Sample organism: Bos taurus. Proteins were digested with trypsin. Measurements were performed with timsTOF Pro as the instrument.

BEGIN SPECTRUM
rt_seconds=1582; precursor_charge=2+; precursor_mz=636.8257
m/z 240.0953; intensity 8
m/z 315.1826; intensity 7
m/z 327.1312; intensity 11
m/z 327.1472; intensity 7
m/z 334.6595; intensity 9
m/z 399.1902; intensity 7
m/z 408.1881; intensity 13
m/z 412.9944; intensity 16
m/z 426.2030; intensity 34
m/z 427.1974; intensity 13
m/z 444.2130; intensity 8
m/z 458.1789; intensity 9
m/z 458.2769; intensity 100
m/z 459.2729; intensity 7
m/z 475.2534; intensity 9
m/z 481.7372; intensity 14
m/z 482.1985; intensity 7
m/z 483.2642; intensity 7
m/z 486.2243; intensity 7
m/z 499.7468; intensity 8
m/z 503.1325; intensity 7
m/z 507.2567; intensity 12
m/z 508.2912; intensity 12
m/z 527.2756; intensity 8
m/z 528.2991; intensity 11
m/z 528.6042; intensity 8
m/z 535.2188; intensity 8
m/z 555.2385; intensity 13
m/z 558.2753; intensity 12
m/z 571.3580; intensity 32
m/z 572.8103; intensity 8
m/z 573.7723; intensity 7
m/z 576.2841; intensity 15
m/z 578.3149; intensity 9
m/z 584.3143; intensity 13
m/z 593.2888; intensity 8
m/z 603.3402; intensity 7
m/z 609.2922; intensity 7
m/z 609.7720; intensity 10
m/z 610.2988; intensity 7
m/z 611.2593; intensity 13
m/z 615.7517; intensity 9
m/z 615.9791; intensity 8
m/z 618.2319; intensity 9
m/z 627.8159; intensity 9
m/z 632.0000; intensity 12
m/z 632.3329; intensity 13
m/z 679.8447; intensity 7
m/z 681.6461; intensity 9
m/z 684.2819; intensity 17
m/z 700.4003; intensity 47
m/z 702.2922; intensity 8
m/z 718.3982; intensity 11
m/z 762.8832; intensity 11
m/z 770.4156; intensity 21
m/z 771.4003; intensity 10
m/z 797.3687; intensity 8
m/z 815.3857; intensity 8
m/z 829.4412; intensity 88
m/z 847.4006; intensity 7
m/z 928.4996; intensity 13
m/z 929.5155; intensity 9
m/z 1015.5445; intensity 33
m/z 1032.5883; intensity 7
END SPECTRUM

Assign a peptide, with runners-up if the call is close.
EQSVQ[Deamidated]EIPVSR
Certainty: firm, 99%
Also possible: none close

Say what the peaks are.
[(240.0953, "b2-H2O"), (327.1312, "b3-H2O"), (426.2030, "b4-H2O"), (444.2130, "b4"), (458.2769, "y4"), (555.2385, "b5-H2O"), (571.3580, "y5"), (627.8159, "p-H2O²⁺"), (684.2819, "b6-H2O"), (700.4003, "y6"), (702.2922, "b6"), (797.3687, "b7-H2O"), (815.3857, "b7"), (829.4412, "y7"), (928.4996, "y8"), (1015.5445, "y9")]

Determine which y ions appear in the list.
y4, y5, y6, y7, y8 and y9.

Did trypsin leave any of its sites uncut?
Zero missed sites.

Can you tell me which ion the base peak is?
What appears at m/z 458.2769 is y4, namely the last 4 residues (PVSR), charge 1+.